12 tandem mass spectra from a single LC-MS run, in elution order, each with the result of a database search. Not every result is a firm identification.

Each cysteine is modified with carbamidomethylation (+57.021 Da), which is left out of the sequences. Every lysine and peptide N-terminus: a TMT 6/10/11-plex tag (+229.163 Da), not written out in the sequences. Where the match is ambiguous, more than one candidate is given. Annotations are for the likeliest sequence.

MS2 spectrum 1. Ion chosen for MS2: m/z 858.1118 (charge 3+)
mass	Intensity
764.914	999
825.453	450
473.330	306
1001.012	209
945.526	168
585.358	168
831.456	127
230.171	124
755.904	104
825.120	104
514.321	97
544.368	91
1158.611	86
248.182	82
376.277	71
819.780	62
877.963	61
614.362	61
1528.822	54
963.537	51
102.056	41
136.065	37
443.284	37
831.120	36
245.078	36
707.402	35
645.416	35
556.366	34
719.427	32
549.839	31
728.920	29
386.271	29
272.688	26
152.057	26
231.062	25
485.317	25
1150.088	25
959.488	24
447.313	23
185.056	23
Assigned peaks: 376.277 y1 | 473.330 y2 | 386.271 b1 | 485.317 b4^2 | 549.839 b5^2 | 614.362 b6^2 | 707.402 b7^2 | 1528.822 b8 | 764.914 b8^2 | 877.963 b10^2 | 959.488 b11^2 | 556.366 y3-98 | 719.427 y4-98 | 945.526 y6-98 | 755.904 b8-18^2 | 1001.012 b12-98^2 | 825.120 p-98^3 | 102.056 imm. E | 230.171 whole tag | 825.453 p-98^3 iso1
Proposed peptide: RPKEEEWDPEYT[Phospho]PK as its M+1 isotope
ID confidence: very strong, 99%

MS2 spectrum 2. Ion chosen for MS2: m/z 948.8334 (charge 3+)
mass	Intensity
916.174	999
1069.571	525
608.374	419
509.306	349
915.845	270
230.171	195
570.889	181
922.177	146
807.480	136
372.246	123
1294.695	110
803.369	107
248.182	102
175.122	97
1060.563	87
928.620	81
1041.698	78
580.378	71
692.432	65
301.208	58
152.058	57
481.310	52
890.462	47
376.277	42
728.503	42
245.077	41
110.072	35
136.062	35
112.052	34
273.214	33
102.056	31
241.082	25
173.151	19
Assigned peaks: 175.122 y1 | 728.503 y4 | 928.620 y6 | 1041.698 y7 | 570.889 y8^2 | 692.432 y10^2 | 807.480 y12^2 | 301.208 b1 | 372.246 b2 | 509.306 b3 | 608.374 b4 | 1069.571 y17-98^2 | 803.369 b13-98^2 | 273.214 a1 | 481.310 a3 | 580.378 a4 | 915.845 p-98^3 | 102.056 imm. E | 110.072 imm. H | 230.171 whole tag | 916.174 p-98^3 iso1
Proposed peptide: AAHVPENS[Phospho]DTEQDVLTVKPVR as its M+1 isotope
ID confidence: strong, 95%

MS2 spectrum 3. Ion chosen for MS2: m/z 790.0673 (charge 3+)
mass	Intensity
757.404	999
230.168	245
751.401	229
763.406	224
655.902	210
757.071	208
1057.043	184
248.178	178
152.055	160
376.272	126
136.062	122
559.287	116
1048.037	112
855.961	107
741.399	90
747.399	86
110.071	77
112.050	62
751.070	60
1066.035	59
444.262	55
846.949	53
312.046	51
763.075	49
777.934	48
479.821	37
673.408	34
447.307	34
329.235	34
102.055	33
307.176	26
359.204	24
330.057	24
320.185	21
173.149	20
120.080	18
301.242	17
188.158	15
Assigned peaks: 376.272 y1 | 655.902 y7^2 | 777.934 y9^2 | 329.235 b1 | 444.262 b2 | 559.287 b3 | 855.961 y11-98^2 | 301.242 a1 | 757.071 p-98^3 | 102.055 imm. E | 120.080 imm. F | 230.168 whole tag | 757.404 p-98^3 iso1
Proposed peptide: VDDSS[Phospho]EDKTEFTVK as its M+1 isotope
ID confidence: weak, 55%
Other possibilities: VDDS[Phospho]SEDKTEFTVK as its M+1 isotope (very weak, 25%); other (very weak, 20%)

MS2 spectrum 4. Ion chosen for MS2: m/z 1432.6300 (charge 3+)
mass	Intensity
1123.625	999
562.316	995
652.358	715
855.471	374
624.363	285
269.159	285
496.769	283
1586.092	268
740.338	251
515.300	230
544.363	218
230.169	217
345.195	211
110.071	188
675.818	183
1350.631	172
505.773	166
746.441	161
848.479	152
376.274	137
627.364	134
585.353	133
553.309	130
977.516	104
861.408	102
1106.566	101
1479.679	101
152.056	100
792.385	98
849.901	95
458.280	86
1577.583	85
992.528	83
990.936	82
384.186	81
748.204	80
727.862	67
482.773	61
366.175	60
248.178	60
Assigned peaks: 269.159 y2 | 384.186 y3 | 1123.625 y8 | 562.316 y8^2 | 727.862 y11^2 | 792.385 y12^2 | 849.901 y13^2 | 345.195 b1 | 458.280 b2 | 515.300 b3 | 652.358 b4 | 848.479 b6 | 977.516 b7 | 1106.566 b8 | 1350.631 b10 | 675.818 b10^2 | 1479.679 b11 | 740.338 b11^2 | 861.408 b13^2 | 990.936 b16^2 | 366.175 y3-18 | 553.309 y8-18^2 | 624.363 a4 | 627.364 int DPGK | 855.471 int PGKDLD | 110.071 imm. H | 230.169 whole tag
Proposed peptide: DLGHPVEEEDELESGDQEDEDDESEDPGKDLDHI as its M+1 isotope
ID confidence: strong, 90%
Other possibilities: DLGHPVEEEDELESGDQ[Deamidated]EDEDDESEDPGKDLDHI (very weak, 5%)

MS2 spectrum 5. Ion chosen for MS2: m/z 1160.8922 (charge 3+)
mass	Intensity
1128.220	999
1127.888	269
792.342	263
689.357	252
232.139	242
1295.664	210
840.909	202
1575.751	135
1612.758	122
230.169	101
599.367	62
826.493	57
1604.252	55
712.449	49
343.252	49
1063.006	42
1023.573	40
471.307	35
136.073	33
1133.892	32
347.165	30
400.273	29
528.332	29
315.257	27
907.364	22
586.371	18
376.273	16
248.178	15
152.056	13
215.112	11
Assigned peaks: 232.139 y2 | 347.165 y3 | 792.342 y8 | 907.364 y9 | 689.357 y11^2 | 840.909 y14^2 | 1063.006 y18^2 | 343.252 b1 | 400.273 b2 | 471.307 b3 | 528.332 b4 | 599.367 b5 | 712.449 b6 | 826.493 b7 | 215.112 y2-17 | 1023.573 b10-98 | 1295.664 b22-98^2 | 315.257 a1 | 1127.888 p-98^3 | 586.371 int DKL | 136.073 imm. Y | 230.169 whole tag | 1128.220 p-98^3 iso1
Proposed peptide: LGAGALNAGS[Phospho]YASLEDTSDKLDGTASEDGR as its M+1 isotope
ID confidence: strong, 85%
Other possibilities: LGAGALNAGSYAS[Phospho]LEDTSDKLDGTASEDGR as its M+1 isotope (very weak, 10%)

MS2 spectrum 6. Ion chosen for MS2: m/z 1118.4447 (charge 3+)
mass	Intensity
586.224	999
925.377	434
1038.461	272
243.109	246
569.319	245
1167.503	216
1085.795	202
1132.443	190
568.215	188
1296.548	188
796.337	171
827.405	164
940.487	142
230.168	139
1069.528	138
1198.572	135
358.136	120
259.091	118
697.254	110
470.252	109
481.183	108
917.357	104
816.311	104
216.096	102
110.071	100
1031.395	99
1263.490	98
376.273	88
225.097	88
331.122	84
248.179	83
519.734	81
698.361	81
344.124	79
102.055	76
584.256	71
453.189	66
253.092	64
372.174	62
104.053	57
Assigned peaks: 243.109 y2 | 358.136 y3 | 586.224 y5 | 816.311 y7 | 917.357 y8 | 1031.395 y9 | 1132.443 y10 | 1263.490 y11 | 796.337 b5 | 925.377 b6 | 1038.461 b7 | 1167.503 b8 | 1296.548 b9 | 225.097 y2-18 | 568.215 y5-18 | 697.254 y6-18 | 470.252 b3-98 | 569.319 b4-98 | 698.361 b5-98 | 827.405 b6-98 | 940.487 b7-98 | 1069.528 b8-98 | 1198.572 b9-98 | 216.096 int SQ | 253.092 int DH | 259.091 int EE | 331.122 int DSQ | 344.124 int PMD | 372.174 int EEL | 481.183 int PMDH | 102.055 imm. E | 104.053 imm. M | 110.071 imm. H | 230.168 whole tag
Proposed peptide: GNS[Phospho]VEELEEM[Oxidation]DSQDAEMTNTTEPMDHS as its M+2 isotope
ID confidence: strong, 90%
Other possibilities: GNS[Phospho]VEELEEMDSQDAEM[Oxidation]TNTTEPMDHS as its M+2 isotope (very weak, 5%)

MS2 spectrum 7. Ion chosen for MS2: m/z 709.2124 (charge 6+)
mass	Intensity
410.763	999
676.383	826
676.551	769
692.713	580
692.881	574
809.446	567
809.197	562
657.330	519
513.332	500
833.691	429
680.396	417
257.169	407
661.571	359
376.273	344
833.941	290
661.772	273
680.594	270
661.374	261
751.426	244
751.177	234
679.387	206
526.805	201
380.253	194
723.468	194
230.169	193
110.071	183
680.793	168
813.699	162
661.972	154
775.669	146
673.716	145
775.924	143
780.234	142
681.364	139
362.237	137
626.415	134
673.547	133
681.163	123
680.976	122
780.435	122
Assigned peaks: 376.273 y1 | 513.332 y2 | 257.169 y2^2 | 626.415 y3 | 723.468 y4 | 362.237 y4^2 | 110.071 imm. H | 230.169 whole tag
Proposed peptide: EPEPQYFRFEGVWLTETGMALLRNLTMSPLHK as its M+1 isotope
ID confidence: weak, 45%
Other possibilities: EPEPQYFRFEGVWLTETGMALLRN[Deamidated]LTMSPLHK (very weak, 10%); other (weak, 45%)

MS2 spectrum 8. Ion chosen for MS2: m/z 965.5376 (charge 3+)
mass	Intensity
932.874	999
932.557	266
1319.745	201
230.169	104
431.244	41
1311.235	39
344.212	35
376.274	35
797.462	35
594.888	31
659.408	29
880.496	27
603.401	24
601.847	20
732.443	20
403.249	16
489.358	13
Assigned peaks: 376.274 y1 | 489.358 y2 | 603.401 y3 | 732.443 y4 | 594.888 y6^2 | 659.408 y7^2 | 797.462 y9^2 | 344.212 b1 | 431.244 b2 | 601.847 b7-98^2 | 403.249 a2 | 230.169 whole tag
Proposed peptide: NSPTFKS[Phospho]FEEKVENLK as its M+1 isotope
ID confidence: moderate, 70%
Other possibilities: NSPT[Phospho]FKSFEEKVENLK as its M+1 isotope (very weak, 25%)

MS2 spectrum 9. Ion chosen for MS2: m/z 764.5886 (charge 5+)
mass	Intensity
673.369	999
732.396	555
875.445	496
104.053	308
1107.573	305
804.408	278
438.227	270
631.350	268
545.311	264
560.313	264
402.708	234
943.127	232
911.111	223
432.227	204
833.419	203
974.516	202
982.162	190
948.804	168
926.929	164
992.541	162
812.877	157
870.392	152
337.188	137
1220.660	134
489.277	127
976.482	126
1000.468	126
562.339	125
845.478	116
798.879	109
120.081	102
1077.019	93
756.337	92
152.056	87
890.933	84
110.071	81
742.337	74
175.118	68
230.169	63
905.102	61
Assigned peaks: 175.118 y1 | 489.277 y4 | 560.313 y5 | 631.350 y6 | 732.396 y7 | 845.478 y8 | 992.541 y9 | 1107.573 y10 | 1220.660 y11 | 833.419 y15^2 | 890.933 y16^2 | 911.111 y22^3 | 948.804 y23^3 | 432.227 b2 | 545.311 b3 | 673.369 b4 | 804.408 b5 | 875.445 b6 | 974.516 b7 | 104.053 imm. M | 110.071 imm. H | 120.081 imm. F | 230.169 whole tag
Proposed peptide: SDLQMAVLSFEKDDDHNGHIDFITAASNLR as its M+1 isotope
ID confidence: strong, 90%
Other possibilities: SDLQMAVLSFEKDDDHN[Deamidated]GHIDFITAASNLR (very weak, 5%)

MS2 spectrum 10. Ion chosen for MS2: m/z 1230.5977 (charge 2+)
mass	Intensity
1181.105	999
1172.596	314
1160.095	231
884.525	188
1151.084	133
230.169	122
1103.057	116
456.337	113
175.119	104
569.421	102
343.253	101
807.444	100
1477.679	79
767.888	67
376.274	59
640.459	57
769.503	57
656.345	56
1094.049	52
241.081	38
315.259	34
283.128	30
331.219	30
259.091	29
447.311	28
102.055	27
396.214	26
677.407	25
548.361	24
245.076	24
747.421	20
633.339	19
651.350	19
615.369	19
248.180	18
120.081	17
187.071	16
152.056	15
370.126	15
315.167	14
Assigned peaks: 175.119 y1 | 331.219 y2 | 807.444 y6 | 343.253 b1 | 456.337 b2 | 569.421 b3 | 640.459 b4 | 769.503 b5 | 884.525 b6 | 1477.679 y12-98 | 1094.049 b17-98^2 | 315.259 a1 | 1181.105 p-98^2 | 241.081 int EE-18 | 245.076 int ED | 259.091 int EE | 102.055 imm. E | 120.081 imm. F | 230.169 whole tag
Proposed peptide: LLLAEDS[Phospho]EEEVDFLSERR as its M+1 isotope
ID confidence: strong, 90%

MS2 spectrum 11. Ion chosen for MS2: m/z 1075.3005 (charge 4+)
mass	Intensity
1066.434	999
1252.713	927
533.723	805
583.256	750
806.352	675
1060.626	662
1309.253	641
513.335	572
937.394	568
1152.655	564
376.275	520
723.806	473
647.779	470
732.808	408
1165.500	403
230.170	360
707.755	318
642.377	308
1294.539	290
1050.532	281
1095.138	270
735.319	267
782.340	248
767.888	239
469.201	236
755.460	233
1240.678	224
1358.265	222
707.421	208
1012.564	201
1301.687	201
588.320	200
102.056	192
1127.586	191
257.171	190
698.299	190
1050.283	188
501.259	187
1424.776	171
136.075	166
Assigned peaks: 376.275 y1 | 513.335 y2 | 257.171 y2^2 | 642.377 y3 | 755.460 y4 | 1012.564 y6 | 1127.586 y7 | 1240.678 y8 | 1424.776 y10 | 1060.626 y14^2 | 707.421 y14^3 | 1301.687 y18^2 | 735.319 b4 | 806.352 b5 | 937.394 b6 | 1066.434 b7 | 1165.500 b8 | 1294.539 b9 | 1095.138 y15-98^2 | 1152.655 y16-98^2 | 1252.713 y18-98^2 | 1309.253 y19-98^2 | 102.056 imm. E | 230.170 whole tag | 707.755 y14^3 iso1
Proposed peptide: ECSEAMEVETSVISIDS[Phospho]PQKLAILDQELEHK as its M+2 isotope
ID confidence: very strong, 98%

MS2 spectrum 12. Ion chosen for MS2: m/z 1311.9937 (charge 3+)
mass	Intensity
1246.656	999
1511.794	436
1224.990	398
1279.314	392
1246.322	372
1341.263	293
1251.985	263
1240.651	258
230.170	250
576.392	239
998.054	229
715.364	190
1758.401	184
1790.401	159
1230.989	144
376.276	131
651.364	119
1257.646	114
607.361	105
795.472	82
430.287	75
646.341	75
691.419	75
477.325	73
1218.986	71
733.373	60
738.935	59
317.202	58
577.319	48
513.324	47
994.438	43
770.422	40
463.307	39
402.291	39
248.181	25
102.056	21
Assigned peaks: 376.276 y1 | 477.325 y2 | 576.392 y3 | 691.419 y4 | 738.935 y9^2 | 795.472 y10^2 | 998.054 y13^2 | 1341.263 y17^2 | 317.202 b1 | 430.287 b2 | 577.319 b3 | 513.324 b3-64 | 646.341 b4-98 | 402.291 a2 | 102.056 imm. E | 230.170 whole tag
Proposed peptide: SLM[Oxidation]S[Phospho]S[Phospho]PEDLTKDFEELKAEEVDVTK as its M+1 isotope
ID confidence: moderate, 65%
Other possibilities: SLM[Oxidation]SS[Phospho]PEDLT[Phospho]KDFEELKAEEVDVTK as its M+1 isotope (very weak, 20%); SLM[Oxidation]S[Phospho]SPEDLT[Phospho]KDFEELKAEEVDVTK as its M+1 isotope (very weak, 15%)

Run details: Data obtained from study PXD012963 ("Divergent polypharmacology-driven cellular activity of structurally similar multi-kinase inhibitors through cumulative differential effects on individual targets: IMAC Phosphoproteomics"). Sample organism: Homo sapiens. The study compares two structurally related multi-kinase inhibitors, foretinib and cabozantinib, in lung cancer cells to explain their different anticancer activity. This dataset holds IMAC phosphoproteomics of H1155 cells treated with either drug or DMSO in duplicate, with all six samples combined in one TMT 6-plex pool and split into fractions. Experimental condition: strain: NCI-H1155; material: cells; health: lung cancer cell line; dose: 1 µM; time: 3 h; extract: IMAC phosphopeptide enrichment; tmt channels: DMSO vehicle, foretinib, cabozantinib (duplicates each). Cleaved with trypsin. MS/MS acquired on Q Exactive.